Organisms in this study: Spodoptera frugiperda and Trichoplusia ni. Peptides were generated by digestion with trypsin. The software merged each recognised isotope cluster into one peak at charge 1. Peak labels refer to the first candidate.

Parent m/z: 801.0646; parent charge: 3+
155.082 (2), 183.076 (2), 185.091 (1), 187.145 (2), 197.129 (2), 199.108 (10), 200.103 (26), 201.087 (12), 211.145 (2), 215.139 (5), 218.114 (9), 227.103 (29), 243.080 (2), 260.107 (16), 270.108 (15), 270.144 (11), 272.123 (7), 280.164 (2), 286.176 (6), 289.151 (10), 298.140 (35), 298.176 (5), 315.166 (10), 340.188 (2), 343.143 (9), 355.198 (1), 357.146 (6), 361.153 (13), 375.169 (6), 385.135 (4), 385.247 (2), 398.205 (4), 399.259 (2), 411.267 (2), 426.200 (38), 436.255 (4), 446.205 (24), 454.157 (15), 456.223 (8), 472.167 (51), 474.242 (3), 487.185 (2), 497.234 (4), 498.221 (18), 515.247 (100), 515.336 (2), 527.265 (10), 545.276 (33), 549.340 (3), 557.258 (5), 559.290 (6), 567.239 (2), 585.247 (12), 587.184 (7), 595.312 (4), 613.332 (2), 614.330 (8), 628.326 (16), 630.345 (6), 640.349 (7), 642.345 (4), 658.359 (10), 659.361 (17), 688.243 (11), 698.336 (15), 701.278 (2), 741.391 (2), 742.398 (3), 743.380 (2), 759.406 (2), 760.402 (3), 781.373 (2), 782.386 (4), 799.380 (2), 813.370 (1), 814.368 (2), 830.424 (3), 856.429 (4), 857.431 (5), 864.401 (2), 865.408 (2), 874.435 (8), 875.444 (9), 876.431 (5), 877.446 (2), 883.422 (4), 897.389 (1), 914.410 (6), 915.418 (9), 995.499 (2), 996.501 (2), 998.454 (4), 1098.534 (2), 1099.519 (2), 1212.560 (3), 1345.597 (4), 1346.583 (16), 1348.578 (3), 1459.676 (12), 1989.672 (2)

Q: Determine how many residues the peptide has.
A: Residues: 23.

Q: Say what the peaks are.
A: y2 +QA (218.114), y3 +A (289.151), y5 +PE (515.247), y6 +L (628.326), y8 +TT (830.424), b2 +VC(cam) (260.107), b3 +T (361.153), b4 +L (474.242), b5 +A (545.276), b6 +I (658.359), b7 +T (759.406), b8 +D (874.435), b13 (1345.597), y2-H2O (200.103), y2-NH3 (201.087), y3-NH3 (272.123), y5-H2O (497.234), y5-NH3 (498.221), b3-H2O (343.143), b4-H2O (456.223), b5-H2O (527.265), b6-H2O (640.349), b7-H2O (741.391), b8-H2O (856.429), b12-H2O (1212.560), int DPG (270.108), int TLA (286.176), int PEA (298.140), int LPE (340.188), int C(cam)TL (375.169), int DPGD (385.135), int TLAI (399.259), int PEAQ (426.200), int C(cam)TLA (446.205), int PGDSD (472.167), int PGDSDI (585.247), b8-H2O 13C (857.431)

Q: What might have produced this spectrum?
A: VC(cam)TLAITDPGDSDIITTLPEAQA (0.99)